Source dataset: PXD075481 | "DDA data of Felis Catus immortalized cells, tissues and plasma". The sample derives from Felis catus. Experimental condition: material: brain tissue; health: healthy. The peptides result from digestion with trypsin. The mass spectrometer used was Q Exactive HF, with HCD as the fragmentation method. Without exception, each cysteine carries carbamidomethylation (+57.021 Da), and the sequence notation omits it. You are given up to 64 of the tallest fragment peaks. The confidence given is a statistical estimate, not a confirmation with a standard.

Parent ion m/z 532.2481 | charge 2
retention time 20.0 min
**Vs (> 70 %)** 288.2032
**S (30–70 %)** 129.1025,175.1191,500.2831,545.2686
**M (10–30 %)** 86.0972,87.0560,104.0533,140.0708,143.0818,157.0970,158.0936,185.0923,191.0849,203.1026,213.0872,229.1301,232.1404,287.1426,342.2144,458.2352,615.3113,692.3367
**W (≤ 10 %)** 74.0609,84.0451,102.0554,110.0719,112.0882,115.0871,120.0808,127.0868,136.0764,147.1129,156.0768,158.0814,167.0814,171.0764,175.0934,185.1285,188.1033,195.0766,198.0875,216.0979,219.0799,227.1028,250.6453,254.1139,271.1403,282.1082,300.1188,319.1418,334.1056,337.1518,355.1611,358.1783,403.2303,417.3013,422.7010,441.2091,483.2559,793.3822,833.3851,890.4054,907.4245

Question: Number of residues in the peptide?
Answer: Length: 9 residues.

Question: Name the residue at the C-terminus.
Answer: Arginine [R].

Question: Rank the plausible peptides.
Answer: ETSMDPDLR (confidence 99%)

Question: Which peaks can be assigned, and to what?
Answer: 288.2032 [y2]; 500.2831 [y4]; 175.1191 [y1]; 86.0972 [imm(L/I)]; 104.0533 [imm(M)]; 213.0872 [b2-H2O]; 191.0849 [int SM-CO]; 203.1026 [a2]; 615.3113 [y5]; 158.0936 [y1-NH3]; 300.1188 [b3-H2O]; 833.3851 [y7]; 102.0554 [a1]; 219.0799 [int SM]; 84.0451 [imm(E-H2O)]; 403.2303 [y3]; 250.6453 [y4(2+)]; 112.0882 [imm(R-NH3)]; 74.0609 [imm(T)]; 483.2559 [y4-NH3]; 334.1056 [int SMD]
Probably co-isolated: GVNTFSPEGR (2+, m/z 532.26): 157.0970 [b2]; 232.1404 [y2]; 271.1403 [b3]; 458.2352 [y4]; 545.2686 [y5]; 692.3367 [y6]; 793.3822 [y7]; 907.4245 [y8]